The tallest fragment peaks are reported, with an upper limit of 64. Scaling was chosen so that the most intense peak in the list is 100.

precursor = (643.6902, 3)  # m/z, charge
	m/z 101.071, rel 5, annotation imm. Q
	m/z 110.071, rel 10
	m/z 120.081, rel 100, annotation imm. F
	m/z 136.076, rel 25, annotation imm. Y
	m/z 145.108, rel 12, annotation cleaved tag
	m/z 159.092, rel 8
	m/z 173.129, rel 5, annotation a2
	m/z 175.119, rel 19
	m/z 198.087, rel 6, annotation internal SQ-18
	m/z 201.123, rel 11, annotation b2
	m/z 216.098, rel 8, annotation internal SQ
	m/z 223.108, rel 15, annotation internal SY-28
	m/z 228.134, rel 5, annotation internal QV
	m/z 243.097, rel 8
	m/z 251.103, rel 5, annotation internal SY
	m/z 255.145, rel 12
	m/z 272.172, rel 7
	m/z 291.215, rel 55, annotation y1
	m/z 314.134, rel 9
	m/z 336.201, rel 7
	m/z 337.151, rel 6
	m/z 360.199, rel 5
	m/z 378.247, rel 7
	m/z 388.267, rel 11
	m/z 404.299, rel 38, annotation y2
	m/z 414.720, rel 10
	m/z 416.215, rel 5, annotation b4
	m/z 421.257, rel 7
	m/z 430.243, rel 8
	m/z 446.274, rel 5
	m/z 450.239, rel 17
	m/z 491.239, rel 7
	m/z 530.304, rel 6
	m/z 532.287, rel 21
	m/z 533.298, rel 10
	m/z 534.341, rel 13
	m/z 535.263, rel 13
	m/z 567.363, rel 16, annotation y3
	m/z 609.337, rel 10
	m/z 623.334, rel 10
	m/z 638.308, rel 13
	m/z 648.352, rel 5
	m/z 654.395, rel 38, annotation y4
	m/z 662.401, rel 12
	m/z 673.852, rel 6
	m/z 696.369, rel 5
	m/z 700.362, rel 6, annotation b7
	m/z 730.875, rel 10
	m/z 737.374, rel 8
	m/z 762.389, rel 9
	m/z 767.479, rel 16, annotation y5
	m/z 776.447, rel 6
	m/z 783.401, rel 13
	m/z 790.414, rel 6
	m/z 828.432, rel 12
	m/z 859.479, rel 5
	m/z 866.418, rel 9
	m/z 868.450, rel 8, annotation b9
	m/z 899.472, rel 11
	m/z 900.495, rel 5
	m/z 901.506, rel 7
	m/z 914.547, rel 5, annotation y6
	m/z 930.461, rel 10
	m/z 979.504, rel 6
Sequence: VTSQVQGPAFFLSYLK[iTRAQ4plex]
Match probability: 99%
Mods: an iTRAQ 4-plex tag on K16 | Elemental formula: C89[13C]3H141N20[15N]O24 | Theoretical neutral mass: 1928.0529 Da | Explained intensity: 49% | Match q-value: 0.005 | Organism: Mus musculus | Order not fixed by the main ion series: V1-T2, S3-Q4, V5-G7, P8-A9

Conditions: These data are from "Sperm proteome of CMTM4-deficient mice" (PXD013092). Biological source: Mus musculus. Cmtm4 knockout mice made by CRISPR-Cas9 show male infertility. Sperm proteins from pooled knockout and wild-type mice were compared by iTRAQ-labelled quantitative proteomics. The sample: material: sperm; itraq mix: Cmtm4 knockout and wild type. Proteolytic enzyme: trypsin. The experiment used Q Exactive as its mass spectrometer.